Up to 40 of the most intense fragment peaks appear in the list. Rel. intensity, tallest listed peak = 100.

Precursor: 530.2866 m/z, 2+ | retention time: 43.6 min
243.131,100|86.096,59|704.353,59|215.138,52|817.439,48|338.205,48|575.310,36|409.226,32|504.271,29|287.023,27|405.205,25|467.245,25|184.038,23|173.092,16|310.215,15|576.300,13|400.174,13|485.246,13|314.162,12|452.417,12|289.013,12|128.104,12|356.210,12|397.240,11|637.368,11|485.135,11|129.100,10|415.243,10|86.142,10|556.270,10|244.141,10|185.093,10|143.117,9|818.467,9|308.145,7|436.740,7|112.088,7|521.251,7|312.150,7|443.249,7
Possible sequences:
* EIIEAVTER, probability 0.99
Formula: C45H78N12O17 | Calculated mass: 1058.5608 Da | Intensity explained: 62% | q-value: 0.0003 | Protein match: Aldehyde dehydrogenase (putA, I3R3V2) | Species: Haloferax mediterranei | Residues the ladder does not order: E1-I2, T7-R9
Ion assignments:
243.131,100 = b2|86.096,59 = imm. L/I|704.353,59 = y6|215.138,52 = a2|817.439,48 = y7|338.205,48 = b3-H2O|575.310,36 = y5|409.226,32 = y7(2+)|504.271,29 = y4|287.023,27 = n/a|405.205,25 = y3|467.245,25 = b4-H2O|184.038,23 = n/a|173.092,16 = n/a|310.215,15 = n/a|576.300,13 = n/a|400.174,13 = n/a|485.246,13 = n/a|314.162,12 = n/a|452.417,12 = n/a|289.013,12 = n/a|128.104,12 = n/a|356.210,12 = b3|397.240,11 = n/a|637.368,11 = n/a|485.135,11 = n/a|129.100,10 = n/a|415.243,10 = n/a|86.142,10 = n/a|556.270,10 = n/a|244.141,10 = n/a|185.093,10 = n/a|143.117,9 = n/a|818.467,9 = n/a|308.145,7 = n/a|436.740,7 = n/a|112.088,7 = n/a|521.251,7 = n/a|312.150,7 = n/a|443.249,7 = n/a

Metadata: The analysed material came from Haloferax mediterranei ATCC 33500. Experimental condition: strain: R-4 (ATCC 33500); material: membrane fraction (detergent micelles); genotype: wild type; treatment: anaerobic with 50 mM nitrate (denitrifying); time: 6 days anaerobic incubation; medium: 20% salt water with 0.5% yeast extract; extract: Triton X-100 solubilised membrane proteins; method: reversed-phase peptide LC, positive ESI QTOF, Auto MS/MS. Digestion enzyme: trypsin. The peptide ions were fragmented by CID.